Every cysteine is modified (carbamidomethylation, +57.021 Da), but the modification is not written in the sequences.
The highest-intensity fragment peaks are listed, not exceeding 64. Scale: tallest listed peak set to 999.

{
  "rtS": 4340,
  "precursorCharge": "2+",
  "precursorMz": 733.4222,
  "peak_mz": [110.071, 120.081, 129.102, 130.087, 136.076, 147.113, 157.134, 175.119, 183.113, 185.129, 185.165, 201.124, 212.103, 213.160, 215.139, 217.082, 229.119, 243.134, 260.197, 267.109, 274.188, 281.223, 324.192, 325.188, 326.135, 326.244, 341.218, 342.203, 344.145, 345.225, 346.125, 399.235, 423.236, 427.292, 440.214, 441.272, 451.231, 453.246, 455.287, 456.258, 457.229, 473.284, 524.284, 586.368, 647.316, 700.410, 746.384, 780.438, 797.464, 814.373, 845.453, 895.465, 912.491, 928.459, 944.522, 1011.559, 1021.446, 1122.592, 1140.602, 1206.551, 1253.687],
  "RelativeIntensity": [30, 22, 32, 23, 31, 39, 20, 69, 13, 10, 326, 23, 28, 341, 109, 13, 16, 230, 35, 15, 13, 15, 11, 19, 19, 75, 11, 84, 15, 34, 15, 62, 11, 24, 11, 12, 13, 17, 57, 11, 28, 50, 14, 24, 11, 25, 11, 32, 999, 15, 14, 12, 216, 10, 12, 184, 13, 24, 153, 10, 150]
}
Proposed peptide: LVLEVDPNIQAVR
Confidence: 99%
PTMs: none | Theoretical neutral mass: 1464.8300 Da | Mass error: -0.1 ppm | Bonds covered: 11 of 12 | Source protein: Keratin, type II cytoskeletal 8 (KRT8, P05787) | Location: 76-88 | Species: Homo sapiens | Neutral mass: 1464.830 Da | Order taken from the database: L1-V2
What each peak is:
797.464  y7+
213.160  b2+
185.165  a2+
243.134  LE internal
912.491  y8+
1011.559  y9+
1140.602  y10+
1253.687  y11+
215.139  LE-CO internal
342.203  VLE internal
326.244  b3+
175.119  y1+
399.235  y7++
455.287  b4+
473.284  y4+
345.225  y3+
780.438  y7-NH3+
457.229  LEVD internal
212.103  PN internal
700.410  y6+
1122.592  y10-H2O+
427.292  a4+
586.368  y5+
201.124  EV-CO internal
325.188  PNI internal
326.135  EVD-H2O internal
453.246  PNIQ internal
229.119  EV internal
344.145  EVD internal
524.284  PNIQA internal
274.188  y2+
441.272  VLEV internal
895.465  y8-NH3+
456.258  y4-NH3+
440.214  DPNI internal
324.192  VLE-H2O internal

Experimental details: Organism of origin: Homo sapiens. Experimental condition: clinical group: histologically normal; time: fetal; material: placenta; extract: basic reversed-phase peptide fractionation; method: basic reversed-phase fractionation, LTQ Orbitrap Elite; fraction: 19. Fragmentation type: HCD.